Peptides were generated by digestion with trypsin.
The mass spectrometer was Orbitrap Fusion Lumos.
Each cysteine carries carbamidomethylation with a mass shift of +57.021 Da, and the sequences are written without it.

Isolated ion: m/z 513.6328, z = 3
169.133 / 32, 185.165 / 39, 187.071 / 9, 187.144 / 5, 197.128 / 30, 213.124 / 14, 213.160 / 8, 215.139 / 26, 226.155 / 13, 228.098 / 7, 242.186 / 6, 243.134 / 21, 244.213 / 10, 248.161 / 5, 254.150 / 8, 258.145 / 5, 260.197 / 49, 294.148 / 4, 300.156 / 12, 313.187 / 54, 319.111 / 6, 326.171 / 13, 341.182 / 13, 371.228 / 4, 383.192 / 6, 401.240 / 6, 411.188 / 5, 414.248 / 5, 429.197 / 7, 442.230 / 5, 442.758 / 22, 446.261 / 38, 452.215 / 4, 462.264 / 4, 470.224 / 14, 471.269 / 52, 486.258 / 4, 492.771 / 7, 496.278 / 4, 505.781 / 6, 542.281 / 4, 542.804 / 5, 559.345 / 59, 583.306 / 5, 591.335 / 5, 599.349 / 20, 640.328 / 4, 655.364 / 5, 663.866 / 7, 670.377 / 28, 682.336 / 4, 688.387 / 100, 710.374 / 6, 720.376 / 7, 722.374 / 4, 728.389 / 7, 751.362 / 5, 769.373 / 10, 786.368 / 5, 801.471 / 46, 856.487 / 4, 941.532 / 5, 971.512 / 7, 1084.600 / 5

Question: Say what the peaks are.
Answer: 599.349 (y5+), 728.389 (y6+), 856.487 (y7+), 971.512 (y8+), 486.258 (y8++), 1084.600 (y9+), 542.804 (y9++), 663.866 (y11++), 213.160 (b2+), 258.145 (y2-NH3+), 371.228 (y3-NH3+), 710.374 (y6-H2O+), 185.165 (a2+), 470.224 (int DKEP)

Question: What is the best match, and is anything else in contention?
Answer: VIEILDKEPNIQK
Est. probability: 99%

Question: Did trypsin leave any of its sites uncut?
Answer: Cleavage did not occur after K7; the total is 1.